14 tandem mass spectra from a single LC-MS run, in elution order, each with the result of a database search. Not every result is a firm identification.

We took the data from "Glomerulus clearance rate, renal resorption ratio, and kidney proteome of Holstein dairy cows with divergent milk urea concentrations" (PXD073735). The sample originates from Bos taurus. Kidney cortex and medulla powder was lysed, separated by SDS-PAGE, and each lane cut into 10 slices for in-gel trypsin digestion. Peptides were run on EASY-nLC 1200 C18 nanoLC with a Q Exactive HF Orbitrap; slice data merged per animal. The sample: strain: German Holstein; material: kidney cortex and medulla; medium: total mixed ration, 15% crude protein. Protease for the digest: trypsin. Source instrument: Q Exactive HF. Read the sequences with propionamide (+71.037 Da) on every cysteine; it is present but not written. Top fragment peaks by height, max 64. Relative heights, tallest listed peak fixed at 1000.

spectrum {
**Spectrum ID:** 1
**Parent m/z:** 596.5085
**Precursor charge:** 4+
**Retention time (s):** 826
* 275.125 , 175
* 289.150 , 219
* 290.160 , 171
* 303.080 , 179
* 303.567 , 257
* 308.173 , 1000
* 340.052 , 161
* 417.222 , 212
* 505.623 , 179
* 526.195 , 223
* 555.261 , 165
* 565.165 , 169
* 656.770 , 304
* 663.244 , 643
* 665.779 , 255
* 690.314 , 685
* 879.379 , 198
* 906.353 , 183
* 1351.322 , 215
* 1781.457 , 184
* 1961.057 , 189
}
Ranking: {"HHDTGDPHTSSSAFSQGTDNQR isolated at M+1": "60%"}
Neutral mass: 2382.005 Da (M+1 peak)
Explained peaks: 275.125: b2, 417.222: y3, 656.770: b13-H2O²⁺, 663.244: b6, 665.779: b13²⁺, 690.314: y6

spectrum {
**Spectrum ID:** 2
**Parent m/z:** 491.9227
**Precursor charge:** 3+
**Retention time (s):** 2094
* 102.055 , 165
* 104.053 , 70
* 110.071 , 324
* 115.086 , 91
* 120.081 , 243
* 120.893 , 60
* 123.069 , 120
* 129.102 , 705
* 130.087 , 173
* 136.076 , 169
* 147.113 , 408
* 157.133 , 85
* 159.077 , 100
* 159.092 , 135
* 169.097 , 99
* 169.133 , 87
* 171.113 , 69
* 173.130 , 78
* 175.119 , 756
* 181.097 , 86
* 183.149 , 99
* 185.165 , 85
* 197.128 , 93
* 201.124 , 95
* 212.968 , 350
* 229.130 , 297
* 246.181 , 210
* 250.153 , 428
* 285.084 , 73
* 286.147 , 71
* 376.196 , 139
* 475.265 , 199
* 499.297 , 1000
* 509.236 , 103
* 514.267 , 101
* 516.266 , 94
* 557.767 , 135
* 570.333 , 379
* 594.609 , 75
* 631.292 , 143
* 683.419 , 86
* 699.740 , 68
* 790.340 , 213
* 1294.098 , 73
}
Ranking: {"TGLQNM(ox)ELAPVQR isolated at M+1": "99%"}
Calculated monoisotopic mass: 1471.7453 Da; Intensity explained: 39%; Source protein: LLGL scribble cell polarity complex component 2 (LLGL2, A0AAA9SWS7); Protein's organism: Bos taurus; Neutral mass: 1472.746 Da (M+1 peak)
Explained peaks: 102.055: immonium E, 104.053: immonium M, 159.077: b2, 175.119: y1, 250.153: y4²⁺, 286.147: y2-NH3, 499.297: y4, 514.267: b5, 570.333: y5, 683.419: y6, 790.340: b7

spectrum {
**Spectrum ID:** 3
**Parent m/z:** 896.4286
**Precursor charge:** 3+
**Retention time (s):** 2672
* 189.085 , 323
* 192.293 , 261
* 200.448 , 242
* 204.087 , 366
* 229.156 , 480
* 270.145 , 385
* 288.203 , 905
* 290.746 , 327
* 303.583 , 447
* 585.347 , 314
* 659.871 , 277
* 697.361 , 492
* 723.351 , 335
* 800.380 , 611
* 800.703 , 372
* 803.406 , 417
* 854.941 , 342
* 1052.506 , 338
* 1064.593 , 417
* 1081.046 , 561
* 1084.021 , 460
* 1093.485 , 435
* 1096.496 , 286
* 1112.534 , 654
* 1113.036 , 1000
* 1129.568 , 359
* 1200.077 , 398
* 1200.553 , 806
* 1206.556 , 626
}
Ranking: {"STVCGPESFTPDHKPLM(ox)GEAPELR isolated at M+2": "90%"}
Calculated monoisotopic mass: 2684.2574 Da; Intensity explained: 35%; Source protein: Sarcosine dehydrogenase (SARDH, E1BB28); Protein's organism: Bos taurus; Neutral mass: 2686.264 Da (M+2 peak)
Explained peaks: 189.085: b2, 270.145: b3-H2O, 288.203: y2, 697.361: y12²⁺, 803.406: y14²⁺, 1084.021: y19²⁺, 1112.534: y20²⁺, 1113.036: y20²⁺ M+1

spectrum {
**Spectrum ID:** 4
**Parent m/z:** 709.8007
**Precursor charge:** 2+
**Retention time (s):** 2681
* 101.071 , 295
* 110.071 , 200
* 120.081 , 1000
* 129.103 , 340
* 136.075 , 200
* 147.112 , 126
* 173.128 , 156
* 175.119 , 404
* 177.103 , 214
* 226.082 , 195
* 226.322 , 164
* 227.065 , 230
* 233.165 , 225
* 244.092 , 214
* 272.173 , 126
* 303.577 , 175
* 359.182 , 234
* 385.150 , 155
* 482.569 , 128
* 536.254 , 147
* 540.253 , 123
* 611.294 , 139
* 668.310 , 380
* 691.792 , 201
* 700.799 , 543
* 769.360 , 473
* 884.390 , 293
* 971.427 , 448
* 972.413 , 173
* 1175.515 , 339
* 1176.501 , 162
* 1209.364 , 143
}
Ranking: {"QDGFSDTGAYW(ox)R": "75%"}
Neutral mass: 1417.587 Da
Explained peaks: 101.071: a1, 120.081: immonium F, 136.075: immonium Y, 175.119: y1, 226.082: b2-H2O, 227.065: b2-NH3, 244.092: b2, 359.182: y2-H2O, 540.253: y3, 611.294: y4, 668.310: y5, 700.799: p-H2O²⁺, 769.360: y6, 884.390: y7, 971.427: y8, 1175.515: y10

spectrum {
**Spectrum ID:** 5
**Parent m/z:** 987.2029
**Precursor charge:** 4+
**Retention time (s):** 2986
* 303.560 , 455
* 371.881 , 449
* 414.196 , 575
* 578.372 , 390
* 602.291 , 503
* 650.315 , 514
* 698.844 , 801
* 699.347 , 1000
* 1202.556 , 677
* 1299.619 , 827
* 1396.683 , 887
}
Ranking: {"AAEAAASAYYNPGNPHNVYM(ox)PTNQPPPPPYYPPEDK isolated at M+1": "40%", "AAEAAASAYYNP(ox)GNPHNVYMPTNQPPPPPYYPPEDK isolated at M+1": "10%"}
Neutral mass: 3944.782 Da (M+1 peak)
Explained peaks (first sequence): 414.196: b5, 650.315: y11²⁺, 698.844: y12²⁺, 699.347: y12²⁺ M+1, 1202.556: y10, 1299.619: y11, 1396.683: y12

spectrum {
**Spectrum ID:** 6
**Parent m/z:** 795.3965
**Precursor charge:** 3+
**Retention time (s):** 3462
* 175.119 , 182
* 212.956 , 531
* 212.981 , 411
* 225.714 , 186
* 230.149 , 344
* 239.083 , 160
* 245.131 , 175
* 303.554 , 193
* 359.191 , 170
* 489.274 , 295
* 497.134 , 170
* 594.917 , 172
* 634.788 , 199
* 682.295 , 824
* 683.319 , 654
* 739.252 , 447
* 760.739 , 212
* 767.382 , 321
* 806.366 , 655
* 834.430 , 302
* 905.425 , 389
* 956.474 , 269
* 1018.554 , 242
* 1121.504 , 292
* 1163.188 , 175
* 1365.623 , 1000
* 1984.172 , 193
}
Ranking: {"TKEIFTNLAPFSEVSDDGEKR isolated at M+1": "99%"}
Calculated monoisotopic mass: 2382.1703 Da; Intensity explained: 52%; Source protein: DENN domain containing 10 (DENND10, A0ABI0NIS7); Protein's organism: Bos taurus; Neutral mass: 2383.168 Da (M+1 peak)
Explained peaks: 175.119: y1, 230.149: b2, 359.191: b3, 489.274: y4, 634.788: y11²⁺, 683.319: y12²⁺, 806.366: y7, 834.430: b7, 905.425: y8, 1018.554: b9, 1121.504: y10, 1365.623: y12

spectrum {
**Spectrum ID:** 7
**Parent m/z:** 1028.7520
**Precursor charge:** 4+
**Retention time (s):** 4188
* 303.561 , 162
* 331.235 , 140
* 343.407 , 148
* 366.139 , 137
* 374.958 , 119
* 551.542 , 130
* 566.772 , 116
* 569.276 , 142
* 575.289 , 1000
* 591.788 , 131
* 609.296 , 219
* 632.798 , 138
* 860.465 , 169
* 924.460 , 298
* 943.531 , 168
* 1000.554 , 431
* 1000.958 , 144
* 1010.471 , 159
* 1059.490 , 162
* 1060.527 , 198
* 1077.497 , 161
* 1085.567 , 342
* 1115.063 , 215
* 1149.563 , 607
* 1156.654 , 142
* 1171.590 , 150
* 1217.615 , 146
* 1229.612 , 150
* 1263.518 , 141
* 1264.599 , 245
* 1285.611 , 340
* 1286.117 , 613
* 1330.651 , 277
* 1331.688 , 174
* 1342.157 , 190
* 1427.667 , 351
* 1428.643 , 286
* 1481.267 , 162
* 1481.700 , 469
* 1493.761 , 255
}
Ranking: {"TFPNHYSIVTGLYPESHGIIDNNIYDPQM(ox)NANFALK isolated at M+2": "80%", "TFPNHYSIVTGLYPESHGIIDNN(deam)IYDPQM(ox)NANFALK isolated at M+1": "5%"}
Source protein: Ectonucleotide pyrophosphatase/phosphodiesterase family member 1 (ENPP1, F1MNS5); Protein's organism: Bos taurus; Neutral mass: 4110.979 Da (M+2 peak)
Explained peaks (first sequence): 331.235: y3, 566.772: y10-NH3²⁺, 575.289: y10²⁺, 609.296: b11²⁺, 632.798: y11²⁺, 860.465: y8-CH4SO, 924.460: y8, 1085.567: y10-CH4SO, 1149.563: y10, 1171.590: b21²⁺, 1217.615: b11, 1264.599: y11, 1285.611: b23²⁺, 1286.117: b23²⁺ M+1, 1342.157: b24²⁺, 1427.667: y12, 1493.761: b13

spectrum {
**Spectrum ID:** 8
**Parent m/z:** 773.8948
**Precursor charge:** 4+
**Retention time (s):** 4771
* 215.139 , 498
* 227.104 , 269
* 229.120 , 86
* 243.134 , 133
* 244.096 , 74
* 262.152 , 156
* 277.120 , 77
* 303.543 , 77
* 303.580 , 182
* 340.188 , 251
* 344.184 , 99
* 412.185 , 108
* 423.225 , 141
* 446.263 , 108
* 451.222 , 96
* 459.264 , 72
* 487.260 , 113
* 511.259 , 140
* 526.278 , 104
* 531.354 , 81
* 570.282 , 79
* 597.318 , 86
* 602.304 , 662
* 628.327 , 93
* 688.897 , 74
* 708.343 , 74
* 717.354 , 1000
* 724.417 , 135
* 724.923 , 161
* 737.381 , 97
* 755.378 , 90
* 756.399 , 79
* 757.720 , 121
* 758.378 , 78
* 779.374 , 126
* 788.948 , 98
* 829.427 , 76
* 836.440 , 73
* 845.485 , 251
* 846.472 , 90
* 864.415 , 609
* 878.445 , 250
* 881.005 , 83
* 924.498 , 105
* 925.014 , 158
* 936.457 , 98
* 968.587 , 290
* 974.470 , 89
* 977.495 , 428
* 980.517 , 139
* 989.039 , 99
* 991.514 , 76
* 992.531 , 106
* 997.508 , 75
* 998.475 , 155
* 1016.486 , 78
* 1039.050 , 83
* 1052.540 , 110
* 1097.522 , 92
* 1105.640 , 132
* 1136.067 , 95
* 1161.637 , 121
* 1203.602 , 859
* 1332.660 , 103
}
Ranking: {"HFLQATGCSVESALEAASLHPAQLLGLEK isolated at M+1": "90%"}
Calculated monoisotopic mass: 3090.5808 Da; Intensity explained: 20%; Source protein: N-acetylglucosamine-6-phosphate deacetylase (AMDHD2, A7MBC0); Protein's organism: Bos taurus; Neutral mass: 3091.550 Da (M+1 peak)
Explained peaks: 446.263: y4, 526.278: b4, 597.318: b5, 688.897: y13²⁺, 724.417: y14²⁺, 724.923: y14²⁺ M+1, 737.381: b7-H2O, 755.378: b7, 758.378: b14²⁺, 788.948: y15²⁺, 845.485: y16²⁺, 881.005: y17²⁺, 968.587: y9, 980.517: y19-NH3²⁺, 989.039: y19²⁺, 1097.522: b10-H2O, 1105.640: y10

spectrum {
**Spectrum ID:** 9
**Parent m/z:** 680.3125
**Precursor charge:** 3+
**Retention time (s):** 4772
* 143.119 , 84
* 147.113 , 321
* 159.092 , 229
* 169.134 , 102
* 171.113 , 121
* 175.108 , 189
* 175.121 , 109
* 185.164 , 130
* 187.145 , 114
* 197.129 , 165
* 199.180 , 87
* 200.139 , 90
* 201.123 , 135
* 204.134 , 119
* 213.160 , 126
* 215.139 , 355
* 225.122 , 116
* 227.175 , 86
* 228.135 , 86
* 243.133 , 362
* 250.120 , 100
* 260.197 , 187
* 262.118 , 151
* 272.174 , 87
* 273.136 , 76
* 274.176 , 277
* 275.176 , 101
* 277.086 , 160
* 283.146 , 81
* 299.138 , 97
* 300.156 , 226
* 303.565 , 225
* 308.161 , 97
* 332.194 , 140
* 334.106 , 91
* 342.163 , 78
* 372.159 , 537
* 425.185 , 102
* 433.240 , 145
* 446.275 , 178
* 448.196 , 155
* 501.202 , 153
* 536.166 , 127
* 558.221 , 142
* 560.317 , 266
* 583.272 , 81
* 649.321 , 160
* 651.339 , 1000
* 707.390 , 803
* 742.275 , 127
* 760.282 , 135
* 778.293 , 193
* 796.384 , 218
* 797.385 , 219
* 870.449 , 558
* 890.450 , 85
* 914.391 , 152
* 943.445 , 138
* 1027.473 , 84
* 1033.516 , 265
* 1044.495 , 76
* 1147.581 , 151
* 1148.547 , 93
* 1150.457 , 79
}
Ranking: {"ELM(ox)EGSDLNYYFNWIK isolated at M+1": "80%", "ELM(ox)EGSDLN(deam)YYFNWIK": "20%"}
Source protein: V-type proton ATPase subunit H (ATP6V1H, O46563); Protein's organism: Bos taurus; Neutral mass: 2037.916 Da (M+1 peak)
Explained peaks (first sequence): 147.113: y1, 159.092: immonium W, 200.139: int(LN-CO), 215.139: a2, 225.122: b2-H2O, 228.135: int(LN), 243.133: b2, 260.197: y2, 262.118: int(FN), 277.086: int(M(ox)E), 334.106: int(M(ox)EG), 372.159: b3-H2O, 425.185: int(YFN), 446.275: y3, 448.196: int(FNW), 501.202: b4-H2O, 558.221: b5-H2O, 560.317: y4, 707.390: y5, 760.282: b7-H2O, 778.293: b7, 870.449: y6, 1033.516: y7, 1150.457: b10-H2O

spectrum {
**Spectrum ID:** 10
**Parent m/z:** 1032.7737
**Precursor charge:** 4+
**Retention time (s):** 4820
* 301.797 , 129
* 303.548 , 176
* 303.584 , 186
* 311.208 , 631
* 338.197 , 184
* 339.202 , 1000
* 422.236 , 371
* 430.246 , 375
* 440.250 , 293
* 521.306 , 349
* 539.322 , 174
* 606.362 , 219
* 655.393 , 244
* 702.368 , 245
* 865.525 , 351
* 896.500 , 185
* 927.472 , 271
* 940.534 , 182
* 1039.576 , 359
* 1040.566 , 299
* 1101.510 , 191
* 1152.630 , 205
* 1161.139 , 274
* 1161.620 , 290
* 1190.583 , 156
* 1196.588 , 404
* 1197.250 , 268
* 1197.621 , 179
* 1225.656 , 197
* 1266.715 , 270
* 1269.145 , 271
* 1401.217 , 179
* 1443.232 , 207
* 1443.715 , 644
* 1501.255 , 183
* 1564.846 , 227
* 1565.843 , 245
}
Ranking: {"TVPAAVPGICFLSGGM(ox)SEEDATLNLN(deam)AINLCPLPKPWK isolated at M+2": "40%", "TVPAAVPGICFLSGGM(ox)SEEDATLNLNAINLCPLPKPWK isolated at M+3": "25%", "TVPAAVPGICFLSGGM(ox)SEEDATLN(deam)LNAINLCPLPKPWK isolated at M+2": "15%"}
Neutral mass: 4127.066 Da (M+2 peak)
Explained peaks (first sequence): 339.202: int(VPAA), 422.236: b5-H2O, 430.246: y3, 440.250: b5, 521.306: b6-H2O, 539.322: b6, 655.393: y5, 702.368: int(PGICFL), 865.525: y7, 1039.576: y8, 1161.620: y20²⁺, 1196.588: y32³⁺, 1266.715: y10, 1443.715: y26²⁺, 1565.843: y13

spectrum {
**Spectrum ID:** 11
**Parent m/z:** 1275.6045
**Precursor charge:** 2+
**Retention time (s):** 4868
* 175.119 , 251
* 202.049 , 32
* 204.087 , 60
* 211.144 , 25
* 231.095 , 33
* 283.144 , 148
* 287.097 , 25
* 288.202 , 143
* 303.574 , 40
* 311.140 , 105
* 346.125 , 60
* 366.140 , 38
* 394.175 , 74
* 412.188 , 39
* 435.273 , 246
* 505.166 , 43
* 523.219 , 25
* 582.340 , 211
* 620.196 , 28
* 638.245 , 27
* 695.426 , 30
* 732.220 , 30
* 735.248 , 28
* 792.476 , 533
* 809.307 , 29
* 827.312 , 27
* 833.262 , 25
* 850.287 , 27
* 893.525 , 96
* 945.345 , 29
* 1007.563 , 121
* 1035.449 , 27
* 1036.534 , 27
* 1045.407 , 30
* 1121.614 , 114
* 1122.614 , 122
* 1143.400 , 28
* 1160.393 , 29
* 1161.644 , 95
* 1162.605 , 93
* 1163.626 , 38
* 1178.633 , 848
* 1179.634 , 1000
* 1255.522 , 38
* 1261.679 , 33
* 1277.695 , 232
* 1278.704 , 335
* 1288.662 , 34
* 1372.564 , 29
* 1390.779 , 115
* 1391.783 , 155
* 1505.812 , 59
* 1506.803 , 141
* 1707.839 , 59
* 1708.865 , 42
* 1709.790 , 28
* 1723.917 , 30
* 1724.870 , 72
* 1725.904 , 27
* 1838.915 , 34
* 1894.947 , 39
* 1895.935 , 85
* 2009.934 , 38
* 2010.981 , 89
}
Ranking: {"FYTEDGNW(diox)DLVGNNTPIFFIR": "90%"}
Calculated monoisotopic mass: 2549.1863 Da; Intensity explained: 81%; Source protein: Catalase (CAT, P00432); Protein's organism: Bos taurus; Neutral mass: 2549.194 Da
Explained peaks: 175.119: y1, 211.144: int(PI), 231.095: int(TE), 283.144: a2, 287.097: int(DGN), 288.202: y2, 311.140: b2, 346.125: int(TED), 394.175: b3-H2O, 412.188: b3, 435.273: y3, 505.166: int(DGNW(diox)), 523.219: b4-H2O, 582.340: y4, 638.245: b5-H2O, 695.426: y5, 792.476: y6, 809.307: b7-H2O, 827.312: b7, 893.525: y7, 1007.563: y8, 1045.407: b8, 1121.614: y9, 1122.614: y9 M+1, 1143.400: b9-NH3, 1178.633: y10, 1179.634: y10 M+1, 1277.695: y11, 1278.704: y11 M+1, 1372.564: b11, 1390.779: y12, 1391.783: y12 M+1, 1505.812: y13, 1894.947: y16, 1895.935: y16 M+1

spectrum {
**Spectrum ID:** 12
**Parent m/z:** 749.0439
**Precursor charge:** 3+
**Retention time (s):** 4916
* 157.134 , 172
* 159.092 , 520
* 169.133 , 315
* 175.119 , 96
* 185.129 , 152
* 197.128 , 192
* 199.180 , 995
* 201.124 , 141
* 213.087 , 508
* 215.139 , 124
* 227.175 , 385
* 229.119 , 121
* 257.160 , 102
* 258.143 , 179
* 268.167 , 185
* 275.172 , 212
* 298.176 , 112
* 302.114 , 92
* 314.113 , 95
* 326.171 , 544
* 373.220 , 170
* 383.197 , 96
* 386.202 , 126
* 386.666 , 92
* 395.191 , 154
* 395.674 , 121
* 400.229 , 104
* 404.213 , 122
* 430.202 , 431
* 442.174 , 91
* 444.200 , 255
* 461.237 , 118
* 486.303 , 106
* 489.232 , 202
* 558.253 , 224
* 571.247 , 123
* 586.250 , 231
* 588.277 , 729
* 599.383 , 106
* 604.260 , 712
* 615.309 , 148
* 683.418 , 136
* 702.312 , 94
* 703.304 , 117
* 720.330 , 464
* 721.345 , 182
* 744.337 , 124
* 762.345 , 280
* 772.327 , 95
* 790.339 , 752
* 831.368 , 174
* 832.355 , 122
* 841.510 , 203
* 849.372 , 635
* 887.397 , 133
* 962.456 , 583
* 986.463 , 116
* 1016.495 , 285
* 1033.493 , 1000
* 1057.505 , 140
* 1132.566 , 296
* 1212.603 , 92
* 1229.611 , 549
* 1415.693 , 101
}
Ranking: {"LLPDIYDWPVALENW(ox)EQK": "75%"}
Neutral mass: 2244.110 Da
Explained peaks: 157.134: int(AL-CO), 159.092: immonium W, 169.133: int(PV-CO), 185.129: int(AL), 197.128: int(PV), 199.180: a2, 201.124: int(DI-CO), 213.087: int(PD), 227.175: b2, 229.119: int(DI), 257.160: y2-H2O, 258.143: y2-NH3, 268.167: int(PVA), 275.172: y2, 302.114: int(DW), 326.171: int(LPD), 386.202: y3-H2O, 404.213: y3, 489.232: int(PDIY), 588.277: y4-H2O, 604.260: int(PDIYD), 615.309: y10²⁺, 702.312: y5-H2O, 703.304: y5-NH3, 720.330: y5, 790.339: int(PDIYDW), 831.368: y6-H2O, 849.372: y6, 962.456: y7, 1033.493: y8, 1057.505: y17-H2O²⁺, 1132.566: y9, 1229.611: y10, 1415.693: y11

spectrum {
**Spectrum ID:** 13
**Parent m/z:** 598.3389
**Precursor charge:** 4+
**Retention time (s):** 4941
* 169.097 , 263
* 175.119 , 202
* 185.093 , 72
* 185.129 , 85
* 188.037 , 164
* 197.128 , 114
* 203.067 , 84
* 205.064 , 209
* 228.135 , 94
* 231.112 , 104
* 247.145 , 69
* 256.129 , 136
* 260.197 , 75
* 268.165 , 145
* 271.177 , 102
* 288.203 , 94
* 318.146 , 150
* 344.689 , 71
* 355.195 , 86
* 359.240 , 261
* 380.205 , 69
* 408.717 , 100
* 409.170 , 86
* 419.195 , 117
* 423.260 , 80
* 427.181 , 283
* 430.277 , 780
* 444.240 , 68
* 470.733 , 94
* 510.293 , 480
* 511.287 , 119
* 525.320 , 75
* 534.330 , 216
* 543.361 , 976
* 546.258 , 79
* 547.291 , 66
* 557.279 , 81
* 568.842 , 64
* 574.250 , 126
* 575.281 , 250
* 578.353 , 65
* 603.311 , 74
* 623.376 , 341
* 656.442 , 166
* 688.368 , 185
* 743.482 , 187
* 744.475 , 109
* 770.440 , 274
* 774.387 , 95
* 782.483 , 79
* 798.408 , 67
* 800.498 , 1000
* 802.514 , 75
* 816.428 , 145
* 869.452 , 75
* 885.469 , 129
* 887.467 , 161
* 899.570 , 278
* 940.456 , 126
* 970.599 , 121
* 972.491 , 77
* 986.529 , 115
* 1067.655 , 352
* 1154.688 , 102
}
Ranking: {"GM(ox)LTGVIAGAVFTSPAVGSILAAIR isolated at M+2": "99%"}
Calculated monoisotopic mass: 2387.3247 Da; Intensity explained: 69%; Source protein: Triokinase/FMN cyclase (TKFC, Q58DK4); Protein's organism: Bos taurus; Neutral mass: 2389.326 Da (M+2 peak)
Explained peaks: 169.097: int(PA), 175.119: y1, 185.093: int(SP), 185.129: int(IA), 205.064: b2, 228.135: int(GAV), 247.145: int(VF), 256.129: int(SPA), 268.165: int(PAV), 271.177: y2-NH3, 288.203: y2, 318.146: b3, 355.195: b4-CH4SO, 359.240: y3, 419.195: b4, 430.277: y4, 511.287: b6-CH4SO, 525.320: y11-H2O²⁺, 534.330: y11²⁺, 543.361: y5, 547.291: a6, 557.279: b6-H2O, 568.842: y12-H2O²⁺, 575.281: b6, 656.442: y6, 688.368: b7, 743.482: y7, 782.483: y8-H2O, 798.408: b9-H2O, 800.498: y8, 816.428: b9, 869.452: b10-H2O, 887.467: b10, 899.570: y9, 970.599: y10, 986.529: b11, 1067.655: y11, 1154.688: y12

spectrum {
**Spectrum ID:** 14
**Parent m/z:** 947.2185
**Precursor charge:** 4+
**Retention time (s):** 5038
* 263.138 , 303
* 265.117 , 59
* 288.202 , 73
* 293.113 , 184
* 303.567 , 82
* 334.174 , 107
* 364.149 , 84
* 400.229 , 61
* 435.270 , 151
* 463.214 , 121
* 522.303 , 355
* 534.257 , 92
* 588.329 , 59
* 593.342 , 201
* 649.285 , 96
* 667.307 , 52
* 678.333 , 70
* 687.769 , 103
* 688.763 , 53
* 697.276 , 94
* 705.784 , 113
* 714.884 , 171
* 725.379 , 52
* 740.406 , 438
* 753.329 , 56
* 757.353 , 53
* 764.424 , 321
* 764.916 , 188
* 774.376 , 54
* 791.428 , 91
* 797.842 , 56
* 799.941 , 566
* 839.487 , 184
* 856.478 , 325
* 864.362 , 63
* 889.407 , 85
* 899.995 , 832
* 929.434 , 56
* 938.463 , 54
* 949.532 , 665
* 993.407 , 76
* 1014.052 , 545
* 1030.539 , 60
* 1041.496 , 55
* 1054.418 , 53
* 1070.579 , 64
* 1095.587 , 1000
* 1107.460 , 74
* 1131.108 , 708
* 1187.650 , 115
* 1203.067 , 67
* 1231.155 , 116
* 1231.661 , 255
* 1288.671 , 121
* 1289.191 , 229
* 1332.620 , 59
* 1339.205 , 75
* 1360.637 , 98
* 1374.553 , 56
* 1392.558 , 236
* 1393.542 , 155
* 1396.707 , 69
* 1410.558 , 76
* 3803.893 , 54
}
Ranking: {"VYAEADSQENTDSLAYEVSLAVFQLAGGIGERPQR isolated at M+2": "99%"}
Calculated monoisotopic mass: 3782.8388 Da; Intensity explained: 69%; Source protein: Phosphoacetylglucosamine mutase (PGM3, A0A3Q1LUV2); Protein's organism: Bos taurus; Neutral mass: 3784.845 Da (M+2 peak)
Explained peaks: 263.138: b2, 265.117: int(YE-CO), 293.113: int(YE), 334.174: b3, 364.149: int(YAE), 400.229: y3, 463.214: b4, 534.257: b5, 649.285: b6, 714.884: y13²⁺, 725.379: y6-NH3, 764.424: y14²⁺, 791.428: y15-NH3²⁺, 799.941: y15²⁺, 856.478: y16²⁺, 864.362: b8, 899.995: y17²⁺, 949.532: y18²⁺, 993.407: b9, 1014.052: y19²⁺, 1095.587: y20²⁺, 1107.460: b10, 1131.108: y21²⁺, 1187.650: y22²⁺, 1231.155: y23²⁺, 1231.661: y23²⁺ M+1, 1288.671: y24²⁺, 1339.205: y25²⁺, 1392.558: b13-H2O, 1393.542: b13-NH3, 1410.558: b13